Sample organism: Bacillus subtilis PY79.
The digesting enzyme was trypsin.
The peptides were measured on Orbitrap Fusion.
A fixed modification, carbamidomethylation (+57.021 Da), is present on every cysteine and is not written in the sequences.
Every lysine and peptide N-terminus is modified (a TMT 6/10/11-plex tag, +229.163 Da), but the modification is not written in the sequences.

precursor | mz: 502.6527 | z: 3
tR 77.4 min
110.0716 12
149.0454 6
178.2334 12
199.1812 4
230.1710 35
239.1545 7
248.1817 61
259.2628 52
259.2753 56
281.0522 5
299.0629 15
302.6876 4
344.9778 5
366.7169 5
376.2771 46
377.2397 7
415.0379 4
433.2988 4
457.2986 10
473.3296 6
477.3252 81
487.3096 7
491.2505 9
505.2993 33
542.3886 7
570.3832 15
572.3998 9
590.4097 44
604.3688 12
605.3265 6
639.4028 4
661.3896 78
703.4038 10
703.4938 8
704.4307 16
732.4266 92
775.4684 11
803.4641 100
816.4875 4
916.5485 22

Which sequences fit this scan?
FQVGAALLTK
P(correct): 0.99
Other contenders: nothing close

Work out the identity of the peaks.
  376.28 y1
  477.33 y2
  590.41 y3
  703.49 y4
  377.24 b1
  505.30 b2
  604.37 b3
  661.39 b4
  732.43 b5
  803.46 b6
  916.55 b7
  572.40 y3-18
  704.43 a5
  775.47 a6
  230.17 cleaved tag

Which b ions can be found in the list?
b1, b2, b3, b4, b5, b6 and b7.

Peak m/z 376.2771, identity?
The peak at m/z 376.2771 comes from y1, that is, the last residue (K), charge 1+.

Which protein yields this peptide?
Cytidine deaminase (cdd, P19079), residues 24 to 33 (shared; other genes: 1).

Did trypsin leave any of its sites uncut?
No site was missed.